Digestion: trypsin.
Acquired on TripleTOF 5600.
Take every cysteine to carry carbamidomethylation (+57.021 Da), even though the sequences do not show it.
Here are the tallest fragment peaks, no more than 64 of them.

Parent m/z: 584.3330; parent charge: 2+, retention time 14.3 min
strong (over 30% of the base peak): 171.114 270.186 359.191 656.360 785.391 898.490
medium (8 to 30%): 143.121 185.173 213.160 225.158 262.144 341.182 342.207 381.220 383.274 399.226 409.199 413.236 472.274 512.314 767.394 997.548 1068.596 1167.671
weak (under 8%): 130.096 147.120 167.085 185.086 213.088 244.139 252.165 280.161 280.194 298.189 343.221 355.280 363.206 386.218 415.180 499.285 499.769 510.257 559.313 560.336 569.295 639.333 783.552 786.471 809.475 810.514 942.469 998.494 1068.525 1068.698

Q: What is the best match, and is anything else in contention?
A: VAVIEPSLPDK, very strong

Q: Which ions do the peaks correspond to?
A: 171.114 b2, 213.088 PD internal, 213.160 VI internal, 262.144 y2, 270.186 b3, 280.161 y5²⁺, 341.182 y3-H2O, 359.191 y3, 472.274 y4, 499.285 y9²⁺, 510.257 PSLPD internal, 512.314 b5, 559.313 y5, 639.333 y6-NH3, 656.360 y6, 767.394 y7-H2O, 785.391 y7, 809.475 b8, 898.490 y8, 997.548 y9, 1068.596 y10, 1167.671 precursor

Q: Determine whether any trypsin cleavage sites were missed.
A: No site was missed.

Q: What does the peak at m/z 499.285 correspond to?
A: Peak m/z 499.285 -> y9²⁺: the last 9 residues (VIEPSLPDK), charge 2+.

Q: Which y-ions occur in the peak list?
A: y2, y3, y4, y5, y6, y7, y8, y9 and y10.